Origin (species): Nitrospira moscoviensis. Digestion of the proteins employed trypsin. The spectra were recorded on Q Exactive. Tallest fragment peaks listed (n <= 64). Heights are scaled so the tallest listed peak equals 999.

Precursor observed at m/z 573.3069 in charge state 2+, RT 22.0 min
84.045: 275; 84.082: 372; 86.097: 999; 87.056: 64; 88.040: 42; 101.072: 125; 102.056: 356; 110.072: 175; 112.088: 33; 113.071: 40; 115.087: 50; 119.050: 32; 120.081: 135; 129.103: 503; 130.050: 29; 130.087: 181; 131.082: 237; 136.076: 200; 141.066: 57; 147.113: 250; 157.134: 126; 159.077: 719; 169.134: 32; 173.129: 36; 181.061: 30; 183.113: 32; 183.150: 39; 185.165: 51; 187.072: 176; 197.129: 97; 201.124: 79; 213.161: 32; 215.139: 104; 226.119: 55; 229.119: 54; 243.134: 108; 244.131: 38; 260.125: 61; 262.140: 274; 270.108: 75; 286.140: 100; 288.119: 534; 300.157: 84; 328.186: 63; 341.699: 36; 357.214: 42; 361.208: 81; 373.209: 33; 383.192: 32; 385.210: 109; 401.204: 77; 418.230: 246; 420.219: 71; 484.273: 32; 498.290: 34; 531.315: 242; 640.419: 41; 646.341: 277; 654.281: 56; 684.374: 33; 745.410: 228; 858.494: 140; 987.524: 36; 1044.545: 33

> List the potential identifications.
TGELVDLGVDK - 99%

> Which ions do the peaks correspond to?
84.045 = E-H2O immonium, 84.082 = K-NH3 immonium, 86.097 = L/I immonium, 88.040 = D immonium, 102.056 = E immonium, 129.103 = y1-H2O+, 130.087 = y1-NH3+, 131.082 = a2+, 141.066 = b2-H2O+, 147.113 = y1+, 159.077 = b2+, 185.165 = int LV-CO, 187.072 = int GE, 201.124 = int DL-CO, 213.161 = int LV, 215.139 = int EL-CO, 229.119 = int DL, 243.134 = int EL, 244.131 = y2-H2O+, 260.125 = a3+, 262.140 = y2+, 270.108 = b3-H2O+, 286.140 = int DLG, 288.119 = b3+, 300.157 = int GEL, 328.186 = int LVD, 361.208 = y3+, 373.209 = y7++, 383.192 = b4-H2O+, 385.210 = int VDLG, 401.204 = b4+, 418.230 = y4+, 531.315 = y5+, 646.341 = y6+, 745.410 = y7+, 858.494 = y8+

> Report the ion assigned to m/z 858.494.
m/z 858.494 is assigned as y8+, that is, the last 8 residues (LVDLGVDK), charge 1+.

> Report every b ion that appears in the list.
b2, b3 and b4.

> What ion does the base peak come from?
Assignment for m/z 86.097: L/I immonium, i.e. the immonium ion of leucine or isoleucine.